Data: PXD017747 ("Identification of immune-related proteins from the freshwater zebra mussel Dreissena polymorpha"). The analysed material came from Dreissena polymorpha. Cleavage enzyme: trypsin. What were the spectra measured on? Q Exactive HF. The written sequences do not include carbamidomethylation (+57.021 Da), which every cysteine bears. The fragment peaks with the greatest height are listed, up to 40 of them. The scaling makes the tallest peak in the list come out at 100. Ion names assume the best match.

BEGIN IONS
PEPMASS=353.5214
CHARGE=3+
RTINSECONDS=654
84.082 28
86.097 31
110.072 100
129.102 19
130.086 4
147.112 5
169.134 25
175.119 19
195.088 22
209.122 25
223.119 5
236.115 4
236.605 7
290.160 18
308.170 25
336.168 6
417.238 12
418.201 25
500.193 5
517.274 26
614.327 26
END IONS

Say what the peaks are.
86.10 [L/I immonium]; 110.07 [H immonium]; 175.12 [y1]; 195.09 [b2]; 223.12 [b4^2]; 290.16 [b3-H2O]; 308.17 [b3]; 418.20 [y3]; 517.27 [y4]; 614.33 [y5]

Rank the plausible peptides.
HGLHPVQDR (prob. 0.99)

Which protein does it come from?
Xanthine dehydrogenase (DPMN_101836, A0A9D4LLS0), residues 121 to 129.

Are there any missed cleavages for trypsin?
Zero missed sites.

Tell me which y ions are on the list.
y1, y3, y4 and y5.